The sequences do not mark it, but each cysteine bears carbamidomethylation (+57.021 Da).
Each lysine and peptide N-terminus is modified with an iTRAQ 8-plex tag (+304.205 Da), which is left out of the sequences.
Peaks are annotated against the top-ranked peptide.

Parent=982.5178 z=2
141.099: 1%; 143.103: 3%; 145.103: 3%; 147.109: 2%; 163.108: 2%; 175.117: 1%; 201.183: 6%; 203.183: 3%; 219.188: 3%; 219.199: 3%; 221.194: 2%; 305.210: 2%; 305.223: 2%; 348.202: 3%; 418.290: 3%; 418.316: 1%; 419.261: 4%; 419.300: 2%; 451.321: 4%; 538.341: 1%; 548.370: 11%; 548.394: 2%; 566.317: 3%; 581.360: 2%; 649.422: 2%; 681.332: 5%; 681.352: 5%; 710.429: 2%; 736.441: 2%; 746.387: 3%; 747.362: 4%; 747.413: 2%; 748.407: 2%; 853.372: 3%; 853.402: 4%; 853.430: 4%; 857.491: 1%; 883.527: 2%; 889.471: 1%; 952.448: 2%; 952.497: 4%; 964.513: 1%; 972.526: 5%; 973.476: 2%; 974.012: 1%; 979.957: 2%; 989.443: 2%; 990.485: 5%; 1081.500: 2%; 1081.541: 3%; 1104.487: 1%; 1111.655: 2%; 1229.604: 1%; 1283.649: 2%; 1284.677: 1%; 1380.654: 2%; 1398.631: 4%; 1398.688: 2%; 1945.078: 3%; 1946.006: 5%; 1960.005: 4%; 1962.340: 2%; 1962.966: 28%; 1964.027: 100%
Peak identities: 451.321: y1 +K, 548.370: y2 +P, 649.422: y3 +T, 736.441: y4 +S, 883.527: y5 +F, 681.352: b3 +DFN, 853.402: b5 +GD, 1081.500: b7 +VE, 1398.631: b10-H2O, 974.012: p-NH3^2, 1964.027: p
Possible peptides:
1. DFNGDVEFSTPK: highly likely, 90%
Mods: only the fixed ones
Formula: C74[13C]14H134N20[15N]2O28
Share of listed intensity explained: 47%
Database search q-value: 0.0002
Neutral mass: 1963.021 Da
Residues the ladder does not order: D1-N3, G4-D5, V6-E7

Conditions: Sampled organism(s): Arachis hypogaea. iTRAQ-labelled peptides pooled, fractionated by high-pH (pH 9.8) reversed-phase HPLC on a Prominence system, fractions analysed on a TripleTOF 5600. Recorded for this sample: run type: fraction series; material: shell; extract: high-pH reversed-phase peptide fraction; itraq channels: mixed treatment conditions. Protein digestion was performed with trypsin. Data were collected on TripleTOF 5600.